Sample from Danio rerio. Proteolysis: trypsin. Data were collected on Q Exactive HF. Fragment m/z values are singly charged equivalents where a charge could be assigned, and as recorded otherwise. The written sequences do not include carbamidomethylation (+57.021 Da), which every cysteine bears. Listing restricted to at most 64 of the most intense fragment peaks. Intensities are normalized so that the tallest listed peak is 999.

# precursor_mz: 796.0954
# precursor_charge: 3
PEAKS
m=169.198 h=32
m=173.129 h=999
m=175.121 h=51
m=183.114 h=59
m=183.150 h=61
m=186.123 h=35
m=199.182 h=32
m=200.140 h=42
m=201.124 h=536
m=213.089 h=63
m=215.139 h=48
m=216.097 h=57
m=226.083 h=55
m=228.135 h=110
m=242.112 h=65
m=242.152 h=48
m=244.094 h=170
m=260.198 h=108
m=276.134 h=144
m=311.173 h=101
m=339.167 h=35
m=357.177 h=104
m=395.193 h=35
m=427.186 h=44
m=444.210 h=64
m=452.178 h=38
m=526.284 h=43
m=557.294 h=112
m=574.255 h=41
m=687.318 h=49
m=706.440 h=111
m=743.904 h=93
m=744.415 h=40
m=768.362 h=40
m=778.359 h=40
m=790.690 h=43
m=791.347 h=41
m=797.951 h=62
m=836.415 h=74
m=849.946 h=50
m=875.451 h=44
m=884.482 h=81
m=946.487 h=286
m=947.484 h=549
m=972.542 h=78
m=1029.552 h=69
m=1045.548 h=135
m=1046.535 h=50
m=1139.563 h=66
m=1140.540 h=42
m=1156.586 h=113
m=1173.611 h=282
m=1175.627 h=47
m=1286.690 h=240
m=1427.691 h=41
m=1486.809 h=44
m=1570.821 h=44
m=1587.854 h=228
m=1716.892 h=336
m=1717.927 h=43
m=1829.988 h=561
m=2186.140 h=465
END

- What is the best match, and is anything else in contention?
  TVENLLETSLIQVANKEDELK (confidence 0.99)

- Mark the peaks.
  * 173.13 = a(2)
* 1829.99 = y(16)
* 201.12 = b(2)
* 2186.14 = y(19)
* 1716.89 = y(15)
* 946.49 = y(8)
* 1173.61 = y(10)
* 1286.69 = y(11)
* 1587.85 = y(14)
* 244.09 = int. EN
* 1045.55 = y(9)
* 1156.59 = y(10)-NH3
* 557.29 = b(5)
* 228.14 = int. NL
* 260.20 = y(2)
* 357.18 = int. ENL
* 743.90 = y(13)²⁺
* 444.21 = b(4)
* 183.11 = b(2)-H2O
* 216.10 = int. EN-CO
* 226.08 = int. EN-H2O
* 849.95 = y(15)-H2O²⁺
* 242.15 = int. IQ
* 875.45 = y(7)
* 427.19 = b(4)-NH3
* 1570.82 = y(14)-NH3
* 1486.81 = y(13)
* 200.14 = int. NL-CO
* 339.17 = int. ENL-H2O